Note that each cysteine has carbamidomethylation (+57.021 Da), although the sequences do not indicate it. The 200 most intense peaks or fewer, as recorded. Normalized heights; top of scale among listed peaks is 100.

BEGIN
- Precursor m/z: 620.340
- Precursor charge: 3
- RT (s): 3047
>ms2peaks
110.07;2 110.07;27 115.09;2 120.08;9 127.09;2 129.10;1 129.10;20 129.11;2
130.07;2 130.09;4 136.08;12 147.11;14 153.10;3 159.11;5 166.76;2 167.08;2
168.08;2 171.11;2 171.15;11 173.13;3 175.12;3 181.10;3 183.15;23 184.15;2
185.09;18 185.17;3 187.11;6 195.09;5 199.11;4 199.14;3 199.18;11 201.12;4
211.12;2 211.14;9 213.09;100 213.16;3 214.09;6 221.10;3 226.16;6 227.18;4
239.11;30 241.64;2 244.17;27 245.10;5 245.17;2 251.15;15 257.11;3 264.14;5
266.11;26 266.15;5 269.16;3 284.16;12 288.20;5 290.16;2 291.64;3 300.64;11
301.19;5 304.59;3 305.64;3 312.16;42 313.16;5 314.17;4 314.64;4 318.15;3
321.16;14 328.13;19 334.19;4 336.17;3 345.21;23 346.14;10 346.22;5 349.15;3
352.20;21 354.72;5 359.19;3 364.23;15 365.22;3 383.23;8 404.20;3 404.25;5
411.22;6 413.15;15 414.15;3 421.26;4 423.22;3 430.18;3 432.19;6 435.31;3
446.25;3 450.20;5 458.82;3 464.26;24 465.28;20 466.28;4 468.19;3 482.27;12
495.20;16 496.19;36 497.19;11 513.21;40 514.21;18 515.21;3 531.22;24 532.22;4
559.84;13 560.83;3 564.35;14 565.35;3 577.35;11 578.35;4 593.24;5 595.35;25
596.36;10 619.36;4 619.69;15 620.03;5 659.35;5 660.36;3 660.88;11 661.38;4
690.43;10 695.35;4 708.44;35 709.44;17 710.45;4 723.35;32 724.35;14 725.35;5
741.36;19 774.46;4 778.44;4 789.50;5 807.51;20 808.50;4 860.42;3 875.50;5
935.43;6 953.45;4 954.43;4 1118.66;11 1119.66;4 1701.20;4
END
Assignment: QGPM[+15.9949]TPLPDVVIIHTPK
ID confidence: 99%
Modified residues: oxidation on M4
Molecular formula: C84H139N21O24S
Calculated monoisotopic mass: 1858.0023 Da
Explained intensity: 52%
Bonds covered: 11 of 16
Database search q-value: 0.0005
Observed mass: 1857.998 Da
Labelled peaks: internal-PDV (312.16), b5-H2O (513.21), y6 (708.44), b7-H2O (723.35), Imm-H (110.07), y2 (244.17), b3-NH3 (266.11), y5 (595.35), b5 (531.22), y4-H2O (464.26), y3 (345.21), internal-IHT (352.20), y7 (807.51), y1-H2O (129.10), internal-IIHT (465.28), b7 (741.36), internal-PM[+15.9949]T-H2O (328.13), b5-NH3 (514.21), b4-NH3 (413.15), internal-IIH (364.23), b7-H2O iso1 (724.35), y1 (147.11), y10^2+ (559.84), y4 (482.27), y10 (1118.66), y5-H2O (577.35), y6-H2O (690.43), y5 iso1 (596.36), internal-PM[+15.9949]T (346.14), internal-PDVV (411.22), b9-H2O (935.43), y2-H2O (226.16), y6^2+ (354.72), y3 iso1 (346.22), y7^2+ (404.25), b7-H2O iso2 (725.35), y7-H2O (789.50), internal-PDV iso1 (313.16), y5-H2O iso1 (578.35), internal-IHT-H2O (334.19), y1-NH3 (130.09), y7 iso1 (808.50), internal-IIHT iso1 (466.28), b5 iso1 (532.22), y10 iso1 (1119.66), b9 (953.45), b4-NH3 iso1 (414.15), internal-PLPD (423.22), b4 (430.18), b5-NH3 iso1 (515.21), y4^2+ (241.64), y2 iso1 (245.17), b2-H2O (168.08)

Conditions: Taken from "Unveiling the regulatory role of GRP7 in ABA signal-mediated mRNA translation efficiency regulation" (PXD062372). Sample organism: Arabidopsis thaliana. Sample conditions: material: seedlings, 3 days old; strain: Col-0; genotype: pACTIN2::FLAG-eL18y transgenic; extract: anti-FLAG immunoprecipitate; method: in-gel digest, nanoLC-MS/MS Q Exactive. Digestion enzyme: trypsin. Fragmentation | HCD.